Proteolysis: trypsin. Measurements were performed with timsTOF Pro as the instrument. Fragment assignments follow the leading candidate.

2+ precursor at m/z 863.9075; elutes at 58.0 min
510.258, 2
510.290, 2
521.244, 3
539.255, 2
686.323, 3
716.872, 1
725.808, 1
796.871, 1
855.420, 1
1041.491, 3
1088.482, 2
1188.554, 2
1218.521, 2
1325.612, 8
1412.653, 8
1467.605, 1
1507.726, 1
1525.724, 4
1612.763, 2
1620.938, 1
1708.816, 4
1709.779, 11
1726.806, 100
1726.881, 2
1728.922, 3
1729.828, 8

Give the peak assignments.
y4 = 510.290, y8 2+ = 521.244, b5 = 539.255, b6 = 686.323, b12-NH3 2+ = 725.808, y8 = 1041.491, b9 = 1088.482, y9 = 1188.554, y10 = 1325.612, y11 = 1412.653, b12 = 1467.605, y12-H2O = 1507.726, y12 = 1525.724, y13 = 1612.763, precursor = 1726.806

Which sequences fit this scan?
NSLSHFC[Carbamidomethyl]IEEYSIK
Assignment confidence: 0.99